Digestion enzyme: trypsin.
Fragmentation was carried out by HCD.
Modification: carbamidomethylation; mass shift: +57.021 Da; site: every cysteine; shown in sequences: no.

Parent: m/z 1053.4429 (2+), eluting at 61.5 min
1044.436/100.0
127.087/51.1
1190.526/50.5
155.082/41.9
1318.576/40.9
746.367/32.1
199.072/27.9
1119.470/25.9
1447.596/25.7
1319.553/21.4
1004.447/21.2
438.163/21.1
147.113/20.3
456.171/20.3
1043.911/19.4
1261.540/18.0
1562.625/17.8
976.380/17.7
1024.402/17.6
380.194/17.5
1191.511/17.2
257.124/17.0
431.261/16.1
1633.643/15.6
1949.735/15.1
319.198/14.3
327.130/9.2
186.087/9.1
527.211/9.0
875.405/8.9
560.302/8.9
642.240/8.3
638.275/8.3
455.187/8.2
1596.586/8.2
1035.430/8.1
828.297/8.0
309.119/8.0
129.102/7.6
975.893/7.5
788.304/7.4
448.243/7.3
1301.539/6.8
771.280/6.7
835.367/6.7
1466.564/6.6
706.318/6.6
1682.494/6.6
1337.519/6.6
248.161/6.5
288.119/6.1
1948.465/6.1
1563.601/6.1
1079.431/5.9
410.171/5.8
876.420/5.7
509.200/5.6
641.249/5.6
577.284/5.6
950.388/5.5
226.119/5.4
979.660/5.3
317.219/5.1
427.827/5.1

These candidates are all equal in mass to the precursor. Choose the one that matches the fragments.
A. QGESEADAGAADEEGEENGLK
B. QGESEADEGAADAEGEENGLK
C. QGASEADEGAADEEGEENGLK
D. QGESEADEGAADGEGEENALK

QGASEADEGAADEEGEENGLK, candidate C.

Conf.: 99%
Fragment assignments:
129.102,y_1-H2O
147.113,y_1
186.087,b_2
257.124,b_3
288.119,internal ASE
317.219,y_3
327.130,b_4-NH3
431.261,y_4
455.187,b_5-H2O
456.171,b_5-NH3
527.211,b_6-NH3
560.302,y_5
641.249,b_7-H2O
642.240,b_7-NH3
746.367,y_7
771.280,b_8-NH3
788.304,b_8
828.297,b_9-NH3
875.405,y_8
1004.447,y_9
1044.436,parent-H2O^2
1119.470,y_10
1190.526,y_11
1261.540,y_12
1301.539,y_13-NH3
1318.576,y_13
1447.596,y_14
1562.625,y_15